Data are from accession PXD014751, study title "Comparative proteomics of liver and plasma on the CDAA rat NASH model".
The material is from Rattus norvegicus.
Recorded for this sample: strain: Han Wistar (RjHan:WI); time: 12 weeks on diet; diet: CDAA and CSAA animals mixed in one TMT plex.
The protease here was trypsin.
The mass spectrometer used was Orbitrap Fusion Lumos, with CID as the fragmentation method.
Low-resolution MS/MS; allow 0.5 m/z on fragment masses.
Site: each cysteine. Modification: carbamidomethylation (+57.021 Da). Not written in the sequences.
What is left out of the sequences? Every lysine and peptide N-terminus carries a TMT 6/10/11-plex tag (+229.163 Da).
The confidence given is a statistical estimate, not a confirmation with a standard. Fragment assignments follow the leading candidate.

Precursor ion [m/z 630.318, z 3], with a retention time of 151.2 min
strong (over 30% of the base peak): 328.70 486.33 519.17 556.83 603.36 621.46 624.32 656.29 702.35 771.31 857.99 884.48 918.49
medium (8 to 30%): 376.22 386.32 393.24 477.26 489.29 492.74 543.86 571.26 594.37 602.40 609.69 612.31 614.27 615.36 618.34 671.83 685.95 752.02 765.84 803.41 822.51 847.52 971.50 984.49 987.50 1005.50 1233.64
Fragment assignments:
y4	519.17
y5 +H	656.29
y5++	328.70
y6 +D	771.31
y6++	386.32
y7 +L	884.48
y8 +S	971.50
y8++	486.33
y9++ +D	543.86
y10++ +T	594.37
b3 +LME	603.36
b4 +V	702.35
b5 +T	803.41
b6 +D	918.49
b7 +S	1005.50
b9 +LD	1233.64
b10++ +H	685.95
b11++ +C	765.84
b12++ +I	822.51
b13++ +A	857.99
y8-H2O++	477.26
b7-H2O	987.50
prec-H2O+++	624.32
Candidate peptides:
1) LMEVTDSLDHCIAR (almost certain, 99%)
Chemical formula: C76[13C]4H134N21[15N]O26S2 | Calculated mass: 1887.9386 Da | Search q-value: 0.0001 | Organism: Rattus norvegicus | Neutral mass: 1887.932 Da | Termini: one end was not made by the enzyme | Residues the ladder does not order: L1-E3